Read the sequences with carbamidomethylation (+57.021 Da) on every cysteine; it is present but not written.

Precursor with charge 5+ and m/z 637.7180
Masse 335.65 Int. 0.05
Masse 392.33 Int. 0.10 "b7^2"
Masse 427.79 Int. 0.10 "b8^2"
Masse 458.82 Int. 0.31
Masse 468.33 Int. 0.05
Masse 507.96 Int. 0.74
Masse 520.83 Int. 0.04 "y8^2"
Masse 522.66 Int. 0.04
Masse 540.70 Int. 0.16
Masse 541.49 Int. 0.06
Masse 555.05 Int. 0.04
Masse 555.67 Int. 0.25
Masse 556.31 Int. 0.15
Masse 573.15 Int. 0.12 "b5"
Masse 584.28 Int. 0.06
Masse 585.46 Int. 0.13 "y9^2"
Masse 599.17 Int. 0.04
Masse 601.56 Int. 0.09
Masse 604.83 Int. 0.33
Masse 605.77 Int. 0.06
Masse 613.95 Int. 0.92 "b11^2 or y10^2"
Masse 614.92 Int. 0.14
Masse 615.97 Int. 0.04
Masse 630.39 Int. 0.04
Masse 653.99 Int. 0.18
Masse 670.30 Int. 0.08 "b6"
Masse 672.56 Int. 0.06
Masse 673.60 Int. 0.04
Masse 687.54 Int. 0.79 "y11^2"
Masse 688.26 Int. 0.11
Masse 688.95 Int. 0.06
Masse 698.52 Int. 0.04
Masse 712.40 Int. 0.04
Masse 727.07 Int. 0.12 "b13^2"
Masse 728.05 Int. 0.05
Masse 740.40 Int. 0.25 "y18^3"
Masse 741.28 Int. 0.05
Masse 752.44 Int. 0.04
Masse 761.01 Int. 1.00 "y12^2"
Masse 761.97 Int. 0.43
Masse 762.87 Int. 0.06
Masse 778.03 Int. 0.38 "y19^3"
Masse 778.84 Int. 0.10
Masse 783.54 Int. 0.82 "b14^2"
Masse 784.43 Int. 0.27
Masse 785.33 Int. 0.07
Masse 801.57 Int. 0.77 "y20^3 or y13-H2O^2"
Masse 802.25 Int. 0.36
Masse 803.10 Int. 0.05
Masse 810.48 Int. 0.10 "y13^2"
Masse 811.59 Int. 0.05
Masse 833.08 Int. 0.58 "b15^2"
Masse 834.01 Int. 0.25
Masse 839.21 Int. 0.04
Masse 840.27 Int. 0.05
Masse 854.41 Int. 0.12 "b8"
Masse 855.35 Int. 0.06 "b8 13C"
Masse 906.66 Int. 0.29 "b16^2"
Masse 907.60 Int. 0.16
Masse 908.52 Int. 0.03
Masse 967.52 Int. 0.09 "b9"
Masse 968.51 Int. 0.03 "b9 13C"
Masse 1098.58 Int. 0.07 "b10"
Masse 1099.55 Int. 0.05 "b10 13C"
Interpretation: CPADEPLAIMKPEIVFFGENLPEQFHR [99%]
Molecular formula: C145H218N36O41S2
Monoisotopic mass: 3183.5522 Da
Error: +0.5 ppm
Share of listed intensity explained: 57%
Backbone bonds with an ion: 12 of 26
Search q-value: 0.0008
Measured neutral mass: 3183.554 Da
Stretches of unproven order: C1-E5, K11-E13, F17-G18, N20-R27

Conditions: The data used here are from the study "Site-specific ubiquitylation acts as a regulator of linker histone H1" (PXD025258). Recorded for this sample: method: intact protein mass, micrOTOF II ESI-TOF. Digestion protease: trypsin. Ion dissociation was performed by CID. Fragment tolerance: 0.5 m/z.